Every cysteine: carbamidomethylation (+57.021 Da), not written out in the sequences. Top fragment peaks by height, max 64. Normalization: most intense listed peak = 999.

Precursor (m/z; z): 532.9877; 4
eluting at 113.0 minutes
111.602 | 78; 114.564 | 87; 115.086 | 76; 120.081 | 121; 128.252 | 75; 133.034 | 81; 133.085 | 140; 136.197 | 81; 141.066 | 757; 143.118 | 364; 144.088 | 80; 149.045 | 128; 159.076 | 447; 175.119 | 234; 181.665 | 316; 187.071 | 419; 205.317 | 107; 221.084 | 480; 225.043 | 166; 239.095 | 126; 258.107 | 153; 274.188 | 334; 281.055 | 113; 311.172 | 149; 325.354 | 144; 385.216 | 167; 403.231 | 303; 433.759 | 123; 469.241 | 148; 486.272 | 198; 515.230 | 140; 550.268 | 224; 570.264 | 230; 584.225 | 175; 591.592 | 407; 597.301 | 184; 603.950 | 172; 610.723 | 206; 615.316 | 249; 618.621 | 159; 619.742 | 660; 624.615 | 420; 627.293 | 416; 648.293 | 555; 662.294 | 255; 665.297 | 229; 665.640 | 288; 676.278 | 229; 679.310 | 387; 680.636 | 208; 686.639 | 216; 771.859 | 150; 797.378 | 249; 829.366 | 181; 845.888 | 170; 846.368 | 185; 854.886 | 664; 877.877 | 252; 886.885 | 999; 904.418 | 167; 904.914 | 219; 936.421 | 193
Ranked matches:
1) ADAVDDEELLELVEM(+15.99)EVR with a calcium ion in place of two protons (+37.947 Da) (unlocalised) (prob. 90%)
From protein: Elongation factor Tu (tuf, P9WNN1); Residues: 140-157; Organism: Mycobacterium tuberculosis; Precursor neutral mass: 2127.922 Da
Assignments:
159.076: a2
175.119: y1
187.071: b2
258.107: b3
274.188: y2
385.216: y3-H2O
403.231: y3
486.272: y4-CH4SO
515.230: y17 4+
550.268: y4
615.316: y10-NH3 2+
662.294: y5-NH3
679.310: y5
771.859: y12 2+
829.366: y13 2+
854.886: y14-CH4SO 2+
877.877: y14-H2O 2+
886.885: y14 2+
904.418: y15-CH4SO 2+
904.914: y15-CH4SO 2+ iso1
936.421: y15 2+

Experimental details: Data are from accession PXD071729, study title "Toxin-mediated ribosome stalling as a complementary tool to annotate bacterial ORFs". Species: Mycobacterium tuberculosis H37Rv. Digest: trypsin. Run on Orbitrap Eclipse.